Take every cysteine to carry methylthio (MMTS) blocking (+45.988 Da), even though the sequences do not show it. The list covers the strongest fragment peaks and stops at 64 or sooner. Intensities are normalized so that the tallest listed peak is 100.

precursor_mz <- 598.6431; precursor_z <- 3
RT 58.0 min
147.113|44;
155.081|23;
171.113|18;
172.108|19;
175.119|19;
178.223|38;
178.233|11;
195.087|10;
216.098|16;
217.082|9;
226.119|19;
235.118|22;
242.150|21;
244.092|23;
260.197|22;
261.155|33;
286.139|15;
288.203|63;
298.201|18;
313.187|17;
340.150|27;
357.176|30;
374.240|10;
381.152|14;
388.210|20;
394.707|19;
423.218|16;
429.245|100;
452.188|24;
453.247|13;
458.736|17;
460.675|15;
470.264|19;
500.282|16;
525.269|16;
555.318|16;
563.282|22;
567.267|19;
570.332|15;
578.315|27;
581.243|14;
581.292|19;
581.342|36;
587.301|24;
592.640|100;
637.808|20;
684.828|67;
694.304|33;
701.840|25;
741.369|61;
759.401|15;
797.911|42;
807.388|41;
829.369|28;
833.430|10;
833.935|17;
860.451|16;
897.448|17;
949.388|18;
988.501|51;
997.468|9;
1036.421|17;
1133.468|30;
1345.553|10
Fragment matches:
y1	147.113
a2	172.108
y2	261.155
b3	313.187
internal LNE	357.176
y3	374.240
internal NEH	381.152
b7-H2O²⁺	394.707
b8-H2O²⁺	423.218
b9-H2O²⁺	458.736
internal LLNE	470.264
y10²⁺	563.282
parent-H2O³⁺	592.640
b12-H2O²⁺	637.808
y12²⁺	684.828
b13-H2O²⁺	701.840
y13²⁺	741.369
y6	759.401
y14²⁺	797.911
y15²⁺	833.430
y15²⁺ 13C	833.935
y7	860.451
y9	988.501
Hits: {"QALLNEHGATQEQLNK": 0.99}
Theoretical neutral mass: 1792.9068 Da | Explained intensity: 42% | Bonds covered: 11 of 15 | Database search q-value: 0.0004 | Measured neutral mass: 1792.907 Da

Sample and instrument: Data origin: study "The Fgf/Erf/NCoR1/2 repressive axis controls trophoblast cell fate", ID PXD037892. Sample from Mus musculus. Experimental condition: strain: TSGFP trophoblast stem cell line; material: trophoblast stem cells; genotype: Tbl1x-3xFlag overexpression; treatment: PD0325901; dose: 3 µM; extract: anti-FLAG co-immunoprecipitation of nuclear extract, on-bead digest; method: Orbitrap Fusion Lumos. Digestion was done with trypsin. Note that fragmentation was by HCD.